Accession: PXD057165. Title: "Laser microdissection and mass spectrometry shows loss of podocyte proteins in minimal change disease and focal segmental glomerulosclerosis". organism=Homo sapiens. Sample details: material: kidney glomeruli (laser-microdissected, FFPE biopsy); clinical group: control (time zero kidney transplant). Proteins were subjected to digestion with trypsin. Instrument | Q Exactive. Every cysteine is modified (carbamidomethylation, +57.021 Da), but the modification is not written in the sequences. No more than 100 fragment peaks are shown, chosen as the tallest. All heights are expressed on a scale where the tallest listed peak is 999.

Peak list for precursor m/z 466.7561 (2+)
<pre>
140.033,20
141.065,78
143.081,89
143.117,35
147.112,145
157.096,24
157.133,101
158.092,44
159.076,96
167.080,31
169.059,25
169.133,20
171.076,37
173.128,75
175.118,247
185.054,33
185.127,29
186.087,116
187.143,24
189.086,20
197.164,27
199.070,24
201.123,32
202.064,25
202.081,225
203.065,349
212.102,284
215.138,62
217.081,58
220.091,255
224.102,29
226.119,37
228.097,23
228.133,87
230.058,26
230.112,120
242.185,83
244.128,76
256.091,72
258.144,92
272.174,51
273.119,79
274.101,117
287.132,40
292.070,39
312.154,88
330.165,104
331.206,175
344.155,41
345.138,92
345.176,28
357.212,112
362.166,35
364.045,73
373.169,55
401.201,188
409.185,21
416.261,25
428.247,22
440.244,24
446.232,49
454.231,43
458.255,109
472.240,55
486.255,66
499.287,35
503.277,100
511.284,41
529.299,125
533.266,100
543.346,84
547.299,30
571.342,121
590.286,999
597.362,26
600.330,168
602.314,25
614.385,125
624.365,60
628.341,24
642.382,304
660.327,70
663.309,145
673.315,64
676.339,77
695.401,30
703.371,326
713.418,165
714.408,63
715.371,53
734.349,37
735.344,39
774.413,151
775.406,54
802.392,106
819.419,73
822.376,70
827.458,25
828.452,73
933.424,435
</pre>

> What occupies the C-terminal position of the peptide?
The residue is serine (S).

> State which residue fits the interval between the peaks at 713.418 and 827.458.
For a gap of 114.040, the match is asparagine (N), with residue mass 114.043.

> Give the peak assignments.
220.091 [y2 +NS]; 362.166 [y4 +AA]; 819.419 [y8]; 242.185 [b2 +IK]; 357.212 [b3 +D]; 458.255 [b4 +T]; 571.342 [b5 +I]; 642.382 [b6 +A]; 713.418 [b7 +A]; 827.458 [b8 +N]; 202.081 [y2-H2O]; 203.065 [y2-NH3]; 273.119 [y3-H2O]; 274.101 [y3-NH3]; 344.155 [y4-H2O]; 345.138 [y4-NH3]; 673.315 [y7-H2O]; 802.392 [y8-NH3]; 401.201 [y8-H2O^2+]; 440.244 [b4-H2O]; 624.365 [b6-H2O]; 695.401 [b7-H2O]; 543.346 [a5]; 614.385 [a6]; 312.154 [int DTI-H2O]; 330.165 [int DTI]; 345.176 [int KDT]

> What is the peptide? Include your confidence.
IKDTIAANS - very strong, 99%

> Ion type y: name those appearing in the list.
y2, y4 and y8.

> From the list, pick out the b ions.
b2, b3, b4, b5, b6, b7 and b8.